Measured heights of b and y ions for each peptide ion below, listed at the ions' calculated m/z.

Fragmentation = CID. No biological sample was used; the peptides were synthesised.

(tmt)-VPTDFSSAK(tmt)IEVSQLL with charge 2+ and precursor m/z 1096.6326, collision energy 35
329.239, 132 [b(1)];
527.339, 84 [b(3)];
559.345, 48 [y(5)];
642.366, 289 [b(4)];
658.903, 36 [y(10)++];
688.388, 24 [y(6)];
696.400, 96 [b(9)++];
702.419, 12 [y(11)++];
752.942, 144 [b(10)++];
775.953, 60 [y(12)++];
789.434, 60 [b(5)];
801.472, 48 [y(7)];
817.464, 457 [b(11)++];
833.467, 60 [y(13)++];
866.998, 205 [b(12)++];
876.466, 96 [b(6)];
910.514, 169 [b(13)++];
932.517, 84 [y(15)++];
963.498, 72 [b(7)];
974.543, 566 [b(14)++];
1031.085, 999 [b(15)++];
1034.536, 132 [b(8)];
1158.729, 72 [y(8)];
1229.767, 60 [y(9)];
1316.799, 60 [y(10)];
1391.793, 60 [b(9)];
1403.831, 48 [y(11)];
1504.878, 36 [b(10)];
1550.899, 253 [y(12)];
1633.920, 24 [b(11)];
1665.926, 36 [y(13)];
1732.989, 36 [b(12)];
1864.026, 301 [y(15)]

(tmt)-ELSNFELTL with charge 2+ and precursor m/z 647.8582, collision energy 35
233.150, 400 [y(2)];
346.234, 133 [y(3)];
475.276, 400 [y(4)];
559.329, 133 [b(3)];
820.440, 200 [b(5)];
949.483, 533 [b(6)];
1062.567, 999 [b(7)]

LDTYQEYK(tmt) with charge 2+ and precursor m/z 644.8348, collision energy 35
229.118, 40 [b(2)];
330.166, 110 [b(3)];
376.276, 779 [y(1)];
398.724, 90 [y(4)++];
480.255, 110 [y(5)++];
493.229, 90 [b(4)];
530.779, 360 [y(6)++];
539.339, 999 [y(2)];
588.293, 30 [y(7)++];
621.288, 320 [b(5)];
668.382, 799 [y(3)];
750.330, 350 [b(6)];
796.440, 569 [y(4)];
913.394, 240 [b(7)];
959.504, 80 [y(5)];
1060.551, 40 [y(6)]

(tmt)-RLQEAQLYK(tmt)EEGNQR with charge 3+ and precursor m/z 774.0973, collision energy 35
303.178, 28 [y(2)];
378.732, 56 [b(4)++];
386.271, 98 [b(1)];
414.250, 42 [b(5)++];
417.220, 28 [y(3)];
474.242, 549 [y(4)];
478.280, 155 [b(6)++];
499.355, 28 [b(2)];
534.822, 113 [b(7)++];
545.296, 113 [y(7)++];
603.284, 394 [y(5)];
616.353, 141 [b(8)++];
627.414, 211 [b(3)];
683.370, 169 [y(9)++];
732.327, 127 [y(6)];
747.399, 211 [y(10)++];
756.457, 492 [b(4)];
782.918, 450 [y(11)++];
794.982, 239 [b(9)++];
827.494, 56 [b(5)];
847.439, 56 [y(12)++];
859.504, 703 [b(10)++];
911.468, 127 [y(13)++];
924.025, 900 [b(11)++];
952.536, 70 [b(12)++];
955.552, 70 [b(6)];
968.010, 535 [y(14)++];
1009.557, 239 [b(13)++];
1068.636, 42 [b(7)];
1073.586, 999 [b(14)++];
1089.585, 113 [y(7)];
1231.700, 42 [b(8)];
1252.648, 70 [y(8)];
1365.732, 28 [y(9)];
1564.828, 14 [y(11)]

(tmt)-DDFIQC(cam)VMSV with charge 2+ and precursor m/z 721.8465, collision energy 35
205.118, 31 [y(2)];
336.159, 250 [y(3)];
435.227, 187 [y(4)];
460.224, 62 [b(2)];
595.258, 250 [y(5)];
607.292, 406 [b(3)];
836.400, 31 [y(7)];
848.435, 312 [b(5)];
1008.466, 343 [b(6)];
1107.534, 999 [b(7)];
1238.575, 312 [b(8)]